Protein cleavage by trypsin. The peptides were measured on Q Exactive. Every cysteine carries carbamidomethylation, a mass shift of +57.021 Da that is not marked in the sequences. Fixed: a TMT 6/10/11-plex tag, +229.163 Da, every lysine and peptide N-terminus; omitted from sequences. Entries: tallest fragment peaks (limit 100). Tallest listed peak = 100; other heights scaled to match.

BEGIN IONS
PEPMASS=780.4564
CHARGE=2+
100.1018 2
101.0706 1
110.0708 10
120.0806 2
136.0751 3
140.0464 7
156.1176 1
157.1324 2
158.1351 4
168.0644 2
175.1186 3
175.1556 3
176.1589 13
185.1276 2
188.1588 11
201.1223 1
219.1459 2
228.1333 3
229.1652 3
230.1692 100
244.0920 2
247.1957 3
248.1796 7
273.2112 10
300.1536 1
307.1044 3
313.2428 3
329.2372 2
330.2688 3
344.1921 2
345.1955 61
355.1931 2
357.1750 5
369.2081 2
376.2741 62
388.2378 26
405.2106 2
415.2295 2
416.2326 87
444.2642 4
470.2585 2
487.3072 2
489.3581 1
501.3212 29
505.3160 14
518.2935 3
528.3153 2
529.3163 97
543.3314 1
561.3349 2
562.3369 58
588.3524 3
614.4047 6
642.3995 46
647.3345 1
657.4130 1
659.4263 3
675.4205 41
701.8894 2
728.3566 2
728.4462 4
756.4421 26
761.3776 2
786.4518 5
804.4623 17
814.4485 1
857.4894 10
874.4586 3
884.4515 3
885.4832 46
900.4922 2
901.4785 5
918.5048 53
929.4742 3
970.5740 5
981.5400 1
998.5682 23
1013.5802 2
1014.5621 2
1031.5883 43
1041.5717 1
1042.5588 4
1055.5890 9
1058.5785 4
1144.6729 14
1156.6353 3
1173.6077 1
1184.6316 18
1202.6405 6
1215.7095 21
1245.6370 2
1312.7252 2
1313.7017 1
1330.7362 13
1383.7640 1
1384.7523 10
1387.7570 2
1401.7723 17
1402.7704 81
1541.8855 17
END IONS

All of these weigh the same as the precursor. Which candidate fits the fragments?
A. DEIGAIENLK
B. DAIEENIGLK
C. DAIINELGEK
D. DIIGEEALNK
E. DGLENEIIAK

Candidate C.

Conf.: 0.99
Peak labels: {"157.1324": "internal AI-CO", "185.1276": "internal AI", "228.1333": "internal IN", "230.1692": "intact tag", "244.0920": "internal NE", "300.1536": "internal ELG", "345.1955": "b1", "357.1750": "internal INE", "376.2741": "y1", "388.2378": "a2", "416.2326": "b2", "470.2585": "internal IINE", "487.3072": "y2-H2O", "501.3212": "a3", "505.3160": "y2", "529.3163": "b3", "562.3369": "y3", "614.4047": "a4", "642.3995": "b4", "657.4130": "y4-H2O", "675.4205": "y4", "728.4462": "a5", "756.4421": "b5", "786.4518": "y5-H2O", "804.4623": "y5", "857.4894": "a6", "885.4832": "b6", "900.4922": "y6-H2O", "901.4785": "y6-NH3", "918.5048": "y6", "970.5740": "a7", "981.5400": "b7-NH3", "998.5682": "b7", "1013.5802": "y7-H2O", "1014.5621": "y7-NH3", "1031.5883": "y7", "1055.5890": "b8", "1144.6729": "y8", "1156.6353": "a9", "1184.6316": "b9", "1215.7095": "y9"}